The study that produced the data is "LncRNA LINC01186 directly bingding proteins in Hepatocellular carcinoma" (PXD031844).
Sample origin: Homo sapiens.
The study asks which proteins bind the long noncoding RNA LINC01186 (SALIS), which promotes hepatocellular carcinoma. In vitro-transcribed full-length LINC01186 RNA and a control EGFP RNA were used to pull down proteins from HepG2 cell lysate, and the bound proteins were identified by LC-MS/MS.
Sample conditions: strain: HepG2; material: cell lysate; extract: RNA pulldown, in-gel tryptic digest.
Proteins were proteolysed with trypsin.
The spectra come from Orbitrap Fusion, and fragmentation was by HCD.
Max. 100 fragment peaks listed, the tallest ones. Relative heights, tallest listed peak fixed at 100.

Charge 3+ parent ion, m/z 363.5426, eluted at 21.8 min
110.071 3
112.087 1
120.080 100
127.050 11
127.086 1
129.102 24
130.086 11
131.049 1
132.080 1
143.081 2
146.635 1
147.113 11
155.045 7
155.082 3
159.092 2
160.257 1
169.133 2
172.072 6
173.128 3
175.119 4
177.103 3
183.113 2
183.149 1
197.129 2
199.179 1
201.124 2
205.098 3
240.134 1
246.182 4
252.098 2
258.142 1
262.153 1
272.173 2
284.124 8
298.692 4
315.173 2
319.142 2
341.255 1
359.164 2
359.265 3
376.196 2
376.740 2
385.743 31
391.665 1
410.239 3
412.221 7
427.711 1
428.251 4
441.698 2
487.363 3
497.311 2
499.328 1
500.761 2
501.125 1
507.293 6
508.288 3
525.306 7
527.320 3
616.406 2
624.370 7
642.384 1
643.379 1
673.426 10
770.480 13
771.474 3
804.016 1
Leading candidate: FGNPGEKLVK
Estimated probability: 99%
Mods: none; Calculated mass: 1087.6026 Da; Precursor mass error: +3.1 ppm; Species: Homo sapiens; Order not shown by the fragments: F1-G2
Assigned peaks: y1 at 147.113, y2 at 246.182, y3 at 359.265, y4 at 487.363, y5 at 616.406, y6 at 673.426, y7 at 770.480, y7^2+ at 385.743, b2 at 205.098, b3 at 319.142, y1-H2O at 129.102, y1-NH3 at 130.086, y3-H2O at 341.255, y7-H2O^2+ at 376.740, a2 at 177.103, int(PG-CO) at 127.086, int(PG) at 155.082, int(GN) at 172.072, int(PGE) at 284.124, int(PGEK) at 412.221, int(GEKL) at 428.251, int(PGEKL) at 525.306, int(PGEKLV) at 624.370, F immonium at 120.080